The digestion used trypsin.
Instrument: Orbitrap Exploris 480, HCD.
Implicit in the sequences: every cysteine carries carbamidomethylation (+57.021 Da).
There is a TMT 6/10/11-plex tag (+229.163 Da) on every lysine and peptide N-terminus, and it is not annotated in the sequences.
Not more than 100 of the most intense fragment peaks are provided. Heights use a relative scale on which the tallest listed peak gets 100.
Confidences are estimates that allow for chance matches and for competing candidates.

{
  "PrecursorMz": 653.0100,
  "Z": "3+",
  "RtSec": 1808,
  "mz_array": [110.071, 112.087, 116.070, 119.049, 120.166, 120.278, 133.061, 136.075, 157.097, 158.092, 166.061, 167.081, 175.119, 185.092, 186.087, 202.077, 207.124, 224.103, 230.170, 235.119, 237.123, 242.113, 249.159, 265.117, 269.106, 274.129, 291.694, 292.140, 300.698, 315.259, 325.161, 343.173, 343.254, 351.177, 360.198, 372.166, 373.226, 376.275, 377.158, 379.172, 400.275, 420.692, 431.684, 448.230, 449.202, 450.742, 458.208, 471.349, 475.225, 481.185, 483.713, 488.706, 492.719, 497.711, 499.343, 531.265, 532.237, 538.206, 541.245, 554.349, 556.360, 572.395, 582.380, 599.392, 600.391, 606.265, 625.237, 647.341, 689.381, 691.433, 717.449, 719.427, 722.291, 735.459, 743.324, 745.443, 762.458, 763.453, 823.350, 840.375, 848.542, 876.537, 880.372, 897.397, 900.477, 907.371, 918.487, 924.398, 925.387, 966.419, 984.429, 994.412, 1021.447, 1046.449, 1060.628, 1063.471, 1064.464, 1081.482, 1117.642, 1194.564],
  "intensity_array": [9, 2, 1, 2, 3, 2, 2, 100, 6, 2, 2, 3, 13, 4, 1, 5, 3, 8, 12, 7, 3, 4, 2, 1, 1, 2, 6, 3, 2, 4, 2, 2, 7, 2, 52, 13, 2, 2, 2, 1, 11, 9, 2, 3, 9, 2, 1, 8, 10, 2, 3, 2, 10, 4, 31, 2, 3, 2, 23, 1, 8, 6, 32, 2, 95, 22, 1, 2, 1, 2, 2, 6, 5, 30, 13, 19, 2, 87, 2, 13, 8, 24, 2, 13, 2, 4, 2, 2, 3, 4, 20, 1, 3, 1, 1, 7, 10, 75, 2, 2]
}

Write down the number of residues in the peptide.
The peptide is 16 residues long.

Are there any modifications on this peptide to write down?
None to report.

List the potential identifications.
1) LGVTYIPSGPHMDGQR 99%

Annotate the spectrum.
110.071 imm(H), 112.087 imm(R-NH3), 136.075 imm(Y), 157.097 int GV, 158.092 y1-NH3, 167.081 int PS-H2O, 175.119 y1, 185.092 int PS, 186.087 int GQ, 207.124 int PH-CO, 224.103 int PSG-H2O, 230.170 cleaved tag, 235.119 int PH, 237.123 int TY-CO, 242.113 int PSG, 265.117 int TY, 269.106 int HM, 292.140 int GPH, 315.259 a1, 343.173 y3-NH3, 343.254 b1, 360.198 y3, 372.166 y6(2+), 379.172 int SGPH, 400.275 b2, 420.692 y7(2+), 449.202 y8(2+), 471.349 a3, 475.225 y4, 481.185 int PHMD, 483.713 y9-H2O(2+), 492.719 y9(2+), 499.343 b3, 532.237 y10-H2O(2+), 538.206 int PHMDG, 541.245 y10(2+), 572.395 a4, 582.380 b4-H2O, 600.391 b4, 606.265 y5, 735.459 a5, 743.324 y6, 745.443 b5-H2O, 763.453 b5, 823.350 y7-NH3, 840.375 y7, 848.542 a6, 876.537 b6, 880.372 y8-NH3, 897.397 y8, 966.419 y9-H2O, 984.429 y9, 1060.628 b8, 1063.471 y10-H2O, 1064.464 y10-NH3, 1081.482 y10, 1117.642 b9, 1194.564 y11

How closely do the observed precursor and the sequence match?
Error in ppm: -0.4 (calculated m/z 653.0103).

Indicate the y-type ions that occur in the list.
y1, y3, y4, y5, y6, y7, y8, y9, y10 and y11.

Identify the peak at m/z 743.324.
m/z 743.324 is assigned as y6, that is, the last 6 residues (HMDGQR), charge 1+.

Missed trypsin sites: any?
No site was missed.